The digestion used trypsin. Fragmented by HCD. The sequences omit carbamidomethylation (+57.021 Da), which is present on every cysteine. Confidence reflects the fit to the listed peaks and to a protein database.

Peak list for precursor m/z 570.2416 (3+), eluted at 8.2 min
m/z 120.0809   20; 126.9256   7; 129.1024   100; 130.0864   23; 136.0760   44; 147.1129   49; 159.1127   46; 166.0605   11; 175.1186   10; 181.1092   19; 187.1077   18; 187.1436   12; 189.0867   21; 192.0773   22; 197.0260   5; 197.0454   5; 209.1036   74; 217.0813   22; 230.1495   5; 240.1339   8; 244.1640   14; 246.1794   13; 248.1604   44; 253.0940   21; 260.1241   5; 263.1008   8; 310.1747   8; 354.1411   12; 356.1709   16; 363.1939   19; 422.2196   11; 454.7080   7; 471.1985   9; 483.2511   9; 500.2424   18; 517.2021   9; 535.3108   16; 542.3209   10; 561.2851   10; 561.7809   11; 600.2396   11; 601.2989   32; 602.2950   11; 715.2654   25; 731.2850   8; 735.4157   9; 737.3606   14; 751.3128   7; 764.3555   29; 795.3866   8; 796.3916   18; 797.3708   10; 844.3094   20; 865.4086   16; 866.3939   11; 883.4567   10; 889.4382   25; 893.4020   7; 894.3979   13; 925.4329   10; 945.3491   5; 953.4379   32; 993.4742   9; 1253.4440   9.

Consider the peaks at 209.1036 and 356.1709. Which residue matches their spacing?
The spacing of 147.0673 matches phenylalanine (F), whose residue mass is 147.0684.

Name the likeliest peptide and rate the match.
AHFDEDETYTHDTK (near certain, 99%)

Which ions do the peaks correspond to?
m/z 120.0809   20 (imm. F); 126.9256   7 (unassigned); 129.1024   100 (y1-H2O); 130.0864   23 (y1-NH3); 136.0760   44 (imm. Y); 147.1129   49 (y1); 159.1127   46 (unassigned); 166.0605   11 (unassigned); 175.1186   10 (unassigned); 181.1092   19 (a2); 187.1077   18 (unassigned); 187.1436   12 (unassigned); 189.0867   21 (internal-DT-CO); 192.0773   22 (unassigned); 197.0260   5 (unassigned); 197.0454   5 (unassigned); 209.1036   74 (b2); 217.0813   22 (internal-DT); 230.1495   5 (y2-H2O); 240.1339   8 (unassigned); 244.1640   14 (unassigned); 246.1794   13 (unassigned); 248.1604   44 (y2); 253.0940   21 (internal-HD); 260.1241   5 (unassigned); 263.1008   8 (internal-FD); 310.1747   8 (unassigned); 354.1411   12 (internal-THD); 356.1709   16 (b3); 363.1939   19 (y3); 422.2196   11 (unassigned); 454.7080   7 (unassigned); 471.1985   9 (b4); 483.2511   9 (unassigned); 500.2424   18 (y4); 517.2021   9 (internal-YTHD); 535.3108   16 (unassigned); 542.3209   10 (unassigned); 561.2851   10 (unassigned); 561.7809   11 (unassigned); 600.2396   11 (b5); 601.2989   32 (y5); 602.2950   11 (unassigned); 715.2654   25 (b6); 731.2850   8 (b12(2+)); 735.4157   9 (unassigned); 737.3606   14 (unassigned); 751.3128   7 (unassigned); 764.3555   29 (y6); 795.3866   8 (unassigned); 796.3916   18 (unassigned); 797.3708   10 (unassigned); 844.3094   20 (b7); 865.4086   16 (y7); 866.3939   11 (unassigned); 883.4567   10 (unassigned); 889.4382   25 (unassigned); 893.4020   7 (unassigned); 894.3979   13 (unassigned); 925.4329   10 (unassigned); 945.3491   5 (b8); 953.4379   32 (unassigned); 993.4742   9 (unassigned); 1253.4440   9 (unassigned).

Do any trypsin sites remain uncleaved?
No site was missed.

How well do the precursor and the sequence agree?
The calculated m/z equals 570.2410; accordingly, the error equals +1.0 ppm.

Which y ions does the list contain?
y1, y2, y3, y4, y5, y6 and y7.

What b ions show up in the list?
b2, b3, b4, b5, b6, b7, b8 and b12.